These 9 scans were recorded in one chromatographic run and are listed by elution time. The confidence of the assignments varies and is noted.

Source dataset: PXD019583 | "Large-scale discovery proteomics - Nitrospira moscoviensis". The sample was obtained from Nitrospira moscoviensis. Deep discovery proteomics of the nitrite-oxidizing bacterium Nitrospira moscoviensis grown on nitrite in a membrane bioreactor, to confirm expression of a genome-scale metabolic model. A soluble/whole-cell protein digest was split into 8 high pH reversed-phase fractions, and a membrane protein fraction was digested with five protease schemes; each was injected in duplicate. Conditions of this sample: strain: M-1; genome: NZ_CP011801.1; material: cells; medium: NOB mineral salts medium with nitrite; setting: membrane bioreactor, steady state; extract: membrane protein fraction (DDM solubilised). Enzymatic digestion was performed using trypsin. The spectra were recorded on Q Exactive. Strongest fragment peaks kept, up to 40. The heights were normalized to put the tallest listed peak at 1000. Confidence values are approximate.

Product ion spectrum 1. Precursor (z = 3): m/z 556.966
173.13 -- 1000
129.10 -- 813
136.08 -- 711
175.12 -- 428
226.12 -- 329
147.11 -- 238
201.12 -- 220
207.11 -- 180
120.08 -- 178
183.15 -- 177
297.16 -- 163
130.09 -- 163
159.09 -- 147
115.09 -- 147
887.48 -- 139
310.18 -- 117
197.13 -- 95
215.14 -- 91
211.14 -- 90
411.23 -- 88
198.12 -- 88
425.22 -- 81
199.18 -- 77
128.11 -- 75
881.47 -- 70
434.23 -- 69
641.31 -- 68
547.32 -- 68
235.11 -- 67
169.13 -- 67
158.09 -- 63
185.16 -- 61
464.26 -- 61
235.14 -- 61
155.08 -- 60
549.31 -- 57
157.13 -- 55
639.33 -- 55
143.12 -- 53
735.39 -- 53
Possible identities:
#1 TVPQAYKELEVTYK 90%
Peak assignments:
y1-H2O+: 129.10
y1-NH3+: 130.09
imm Y: 136.08
y1+: 147.11
a2+: 173.13
b2+: 201.12
internal-PQA: 297.16
y2+: 310.18
y3+: 411.23
y5+: 639.33
y6-NH3+: 735.39
y7+: 881.47

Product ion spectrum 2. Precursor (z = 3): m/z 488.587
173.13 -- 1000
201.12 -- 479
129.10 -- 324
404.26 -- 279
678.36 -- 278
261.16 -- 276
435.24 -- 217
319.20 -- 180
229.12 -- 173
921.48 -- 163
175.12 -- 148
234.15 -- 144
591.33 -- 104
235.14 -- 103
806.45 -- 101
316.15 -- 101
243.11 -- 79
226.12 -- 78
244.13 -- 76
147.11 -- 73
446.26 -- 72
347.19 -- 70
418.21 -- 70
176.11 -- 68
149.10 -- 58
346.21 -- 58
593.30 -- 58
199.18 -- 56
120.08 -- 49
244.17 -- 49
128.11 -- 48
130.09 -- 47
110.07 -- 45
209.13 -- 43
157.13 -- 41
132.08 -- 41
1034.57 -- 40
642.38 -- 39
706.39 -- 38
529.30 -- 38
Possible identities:
#1 NQTTELALM(+15.99)VAEK 90%
Peak assignments:
y1-H2O+: 129.10
y1-NH3+: 130.09
y1+: 147.11
b2+: 243.11
y3+: 347.19
y4+: 446.26
y5-CH4SO+: 529.30
y5+: 593.30
y6-CH4SO+: 642.38
y6+: 706.39
Another precursor seems to contribute: SLDIIDKSGVPYR/3 at m/z 488.27, with y1+ 175.12, b2+ 201.12, b3+ 316.15, y3+ 435.24, y5+ 591.33, y6+ 678.36, y7+ 806.45, y8+ 921.48, y9+ 1034.57

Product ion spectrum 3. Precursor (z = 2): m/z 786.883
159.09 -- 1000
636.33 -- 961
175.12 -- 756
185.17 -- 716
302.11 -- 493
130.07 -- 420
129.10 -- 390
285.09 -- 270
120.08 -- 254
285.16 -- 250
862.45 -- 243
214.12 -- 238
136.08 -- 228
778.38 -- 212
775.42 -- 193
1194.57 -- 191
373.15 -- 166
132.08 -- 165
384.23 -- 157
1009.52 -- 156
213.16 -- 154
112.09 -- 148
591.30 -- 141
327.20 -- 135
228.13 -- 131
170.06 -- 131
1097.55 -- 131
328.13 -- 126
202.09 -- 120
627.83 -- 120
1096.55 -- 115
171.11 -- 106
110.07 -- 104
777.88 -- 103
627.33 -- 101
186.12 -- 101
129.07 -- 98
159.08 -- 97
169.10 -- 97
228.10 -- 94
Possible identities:
#1 WDASSFSAINYRR 90%
Peak assignments:
imm R-NH3: 112.09
imm F: 120.08
imm Y: 136.08
internal-AS: 159.08
imm W: 159.09
y1+: 175.12
internal-IN: 228.13
b2+: 302.11
b3+: 373.15
y4-NH3+: 591.30
y11-H2O++: 627.33
y11-H2O++ 13C: 627.83
y11++: 636.33
y6-NH3+: 775.42
parent-H2O++: 777.88
parent-NH3++: 778.38
y7-NH3+: 862.45
y8-NH3+: 1009.52
y9-NH3+: 1096.55
y9-NH3+ 13C: 1097.55

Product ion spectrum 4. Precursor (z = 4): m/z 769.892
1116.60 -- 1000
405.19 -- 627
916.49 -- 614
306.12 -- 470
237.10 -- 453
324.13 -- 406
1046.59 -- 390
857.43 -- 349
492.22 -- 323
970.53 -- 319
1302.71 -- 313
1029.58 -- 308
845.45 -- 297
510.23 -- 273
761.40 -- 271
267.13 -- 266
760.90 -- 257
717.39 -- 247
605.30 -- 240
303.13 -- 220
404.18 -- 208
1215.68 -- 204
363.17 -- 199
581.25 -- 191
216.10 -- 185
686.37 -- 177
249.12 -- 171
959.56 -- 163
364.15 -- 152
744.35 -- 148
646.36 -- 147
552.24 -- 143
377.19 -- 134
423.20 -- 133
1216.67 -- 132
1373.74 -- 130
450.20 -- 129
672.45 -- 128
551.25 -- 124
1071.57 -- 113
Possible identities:
#1 GDFTTHRDFPATVVPDHHSTADITALVR 60%
Peak assignments:
internal-DFT: 364.15
y6+: 672.45
y16-NH3++: 857.43
y17++: 916.49
y9+: 959.56
y10-NH3+: 1029.58
y10+: 1046.59
y12-H2O+: 1302.71

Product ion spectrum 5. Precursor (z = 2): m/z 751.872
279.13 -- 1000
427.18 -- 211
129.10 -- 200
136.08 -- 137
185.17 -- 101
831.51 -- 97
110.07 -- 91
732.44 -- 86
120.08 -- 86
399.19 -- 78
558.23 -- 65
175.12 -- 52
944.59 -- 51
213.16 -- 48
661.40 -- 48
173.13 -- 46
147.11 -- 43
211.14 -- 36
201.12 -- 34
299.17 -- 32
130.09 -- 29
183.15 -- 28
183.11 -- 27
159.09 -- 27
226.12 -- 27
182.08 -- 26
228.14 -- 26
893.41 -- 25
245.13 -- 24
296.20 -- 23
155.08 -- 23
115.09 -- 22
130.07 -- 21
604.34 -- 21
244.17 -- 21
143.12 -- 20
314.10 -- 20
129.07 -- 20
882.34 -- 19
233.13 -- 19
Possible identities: no peptide assigned

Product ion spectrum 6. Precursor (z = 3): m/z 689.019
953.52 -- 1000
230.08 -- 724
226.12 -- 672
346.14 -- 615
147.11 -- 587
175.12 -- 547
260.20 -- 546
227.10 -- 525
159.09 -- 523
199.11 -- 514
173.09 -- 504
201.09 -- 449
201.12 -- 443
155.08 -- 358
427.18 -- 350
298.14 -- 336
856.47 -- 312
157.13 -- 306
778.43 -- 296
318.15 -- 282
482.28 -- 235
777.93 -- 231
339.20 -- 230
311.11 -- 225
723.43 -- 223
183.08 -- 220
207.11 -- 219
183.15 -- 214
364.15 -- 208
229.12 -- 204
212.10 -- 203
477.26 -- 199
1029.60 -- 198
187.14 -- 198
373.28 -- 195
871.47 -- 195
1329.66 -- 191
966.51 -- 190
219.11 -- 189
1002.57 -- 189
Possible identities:
#1 EAYM(+15.99)PEAEVEKNVWILK 90%
Peak assignments:
y1+: 147.11
imm W: 159.09
a2+: 173.09
b2-H2O+: 183.08
y3++: 187.14
b2+: 201.09
y2+: 260.20
internal-PEA: 298.14
b3-H2O+: 346.14
b3+: 364.15
y3+: 373.28
internal-PEAE: 427.18
y13++: 777.93
y13++ 13C: 778.43
y8+: 1029.60

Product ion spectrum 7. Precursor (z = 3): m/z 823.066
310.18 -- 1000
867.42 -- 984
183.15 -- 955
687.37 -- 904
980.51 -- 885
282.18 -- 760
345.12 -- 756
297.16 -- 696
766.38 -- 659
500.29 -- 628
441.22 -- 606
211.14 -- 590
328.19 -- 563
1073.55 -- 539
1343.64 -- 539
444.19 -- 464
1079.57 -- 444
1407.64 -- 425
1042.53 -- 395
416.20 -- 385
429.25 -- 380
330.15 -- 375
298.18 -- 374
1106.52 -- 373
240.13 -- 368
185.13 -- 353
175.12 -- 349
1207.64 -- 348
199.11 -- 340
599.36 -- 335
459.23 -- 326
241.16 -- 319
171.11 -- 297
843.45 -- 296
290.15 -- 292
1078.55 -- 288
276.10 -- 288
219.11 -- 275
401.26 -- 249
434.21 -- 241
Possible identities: not identified

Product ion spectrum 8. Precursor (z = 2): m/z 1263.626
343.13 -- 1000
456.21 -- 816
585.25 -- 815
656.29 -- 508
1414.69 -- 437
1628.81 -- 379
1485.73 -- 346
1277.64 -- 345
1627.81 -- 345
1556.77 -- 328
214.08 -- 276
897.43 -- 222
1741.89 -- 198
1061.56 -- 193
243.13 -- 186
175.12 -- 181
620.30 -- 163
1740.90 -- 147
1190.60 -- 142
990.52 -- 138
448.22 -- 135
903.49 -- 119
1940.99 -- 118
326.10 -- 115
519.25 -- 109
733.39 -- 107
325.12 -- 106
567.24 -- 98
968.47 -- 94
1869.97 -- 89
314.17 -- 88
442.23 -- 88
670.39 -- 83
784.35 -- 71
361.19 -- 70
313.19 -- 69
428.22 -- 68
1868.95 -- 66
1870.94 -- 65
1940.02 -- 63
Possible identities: none found

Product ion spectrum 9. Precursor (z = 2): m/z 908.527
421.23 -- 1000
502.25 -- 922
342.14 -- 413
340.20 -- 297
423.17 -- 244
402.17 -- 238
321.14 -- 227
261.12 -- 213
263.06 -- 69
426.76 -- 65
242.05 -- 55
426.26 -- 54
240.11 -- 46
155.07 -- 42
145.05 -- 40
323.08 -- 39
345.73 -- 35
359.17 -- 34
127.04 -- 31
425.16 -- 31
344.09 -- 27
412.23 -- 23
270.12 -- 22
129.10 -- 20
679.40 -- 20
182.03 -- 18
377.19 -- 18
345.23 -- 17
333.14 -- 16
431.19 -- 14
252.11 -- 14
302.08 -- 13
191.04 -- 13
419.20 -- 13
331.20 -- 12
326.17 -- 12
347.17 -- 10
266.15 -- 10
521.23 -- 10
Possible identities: unassigned